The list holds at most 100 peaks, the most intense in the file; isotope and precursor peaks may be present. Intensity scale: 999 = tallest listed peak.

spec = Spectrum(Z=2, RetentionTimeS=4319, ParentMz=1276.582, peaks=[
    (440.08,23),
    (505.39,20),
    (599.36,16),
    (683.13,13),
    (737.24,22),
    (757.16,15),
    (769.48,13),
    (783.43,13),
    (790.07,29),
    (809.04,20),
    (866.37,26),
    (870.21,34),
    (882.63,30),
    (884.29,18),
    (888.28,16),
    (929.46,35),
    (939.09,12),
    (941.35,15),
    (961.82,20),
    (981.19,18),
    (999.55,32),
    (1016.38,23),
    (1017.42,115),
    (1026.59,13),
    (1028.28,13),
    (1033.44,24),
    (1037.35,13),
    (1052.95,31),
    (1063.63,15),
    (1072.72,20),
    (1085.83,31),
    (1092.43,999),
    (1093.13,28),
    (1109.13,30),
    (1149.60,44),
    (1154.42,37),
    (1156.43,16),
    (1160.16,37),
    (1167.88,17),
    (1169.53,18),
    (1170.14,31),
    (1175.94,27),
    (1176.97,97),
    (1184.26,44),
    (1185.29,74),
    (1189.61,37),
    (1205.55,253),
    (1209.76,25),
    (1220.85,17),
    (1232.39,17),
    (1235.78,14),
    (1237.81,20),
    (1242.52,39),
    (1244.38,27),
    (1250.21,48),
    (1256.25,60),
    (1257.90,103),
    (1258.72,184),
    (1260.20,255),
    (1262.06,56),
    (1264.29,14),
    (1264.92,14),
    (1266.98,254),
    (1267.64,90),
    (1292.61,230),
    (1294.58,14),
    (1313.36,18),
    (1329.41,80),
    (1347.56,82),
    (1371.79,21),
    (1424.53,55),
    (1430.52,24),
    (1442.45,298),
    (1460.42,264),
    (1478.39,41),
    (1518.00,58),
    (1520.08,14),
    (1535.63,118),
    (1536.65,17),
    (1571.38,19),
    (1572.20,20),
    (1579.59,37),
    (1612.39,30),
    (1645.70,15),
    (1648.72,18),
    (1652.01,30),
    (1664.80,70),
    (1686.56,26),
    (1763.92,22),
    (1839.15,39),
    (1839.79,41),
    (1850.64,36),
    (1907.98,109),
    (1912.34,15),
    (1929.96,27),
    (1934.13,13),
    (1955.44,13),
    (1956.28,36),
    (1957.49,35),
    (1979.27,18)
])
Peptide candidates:
* MLEEAAGSVEGWSLPEENYEGVR (99%)
Chemical formula: C110H166N28O40S
Calculated mass: 2551.1537 Da
Matched intensity: 42%
From protein: Phosphomannomutase (SAMN02745229_02790, A0A1M5ZWF3)
Protein positions: 424-446
Species: Butyrivibrio fibrisolvens
Peaks accounted for: y6+ 737.24, y7+ +E 866.37, y9+ +PE 1092.43, y10+ +L 1205.55, y11+ +S 1292.61, y13+ +GW 1535.63, y14+ +E 1664.80, y15+ +V 1763.92, y15++ 882.63, y17+ +GS 1907.98, y21++ 1154.42, b10+ 1017.42, b13+ +GWS 1347.56, b18+ 1929.96, b10-H2O+ 999.55, b12-H2O+ 1242.52, b13-H2O+ 1329.41, p-H2O++ 1267.64, y13+ 13C 1536.65

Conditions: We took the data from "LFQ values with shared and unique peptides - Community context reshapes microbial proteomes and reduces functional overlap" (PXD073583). Cell pellets sonicated, proteins separated by SDS-PAGE with in-gel digestion, or S-Trap plus basic pH reversed-phase fractionation for pairwise pellets; supernatants enriched with StrataClean beads then gel. C18 nanoLC, CID data-dependent MS/MS on LTQ Orbitrap, Velos Pro or Elite. Sample conditions: medium: YCFA medium. Digestion of the proteins employed trypsin. These are CID spectra. The fragment scans are low resolution (about ±0.5 m/z).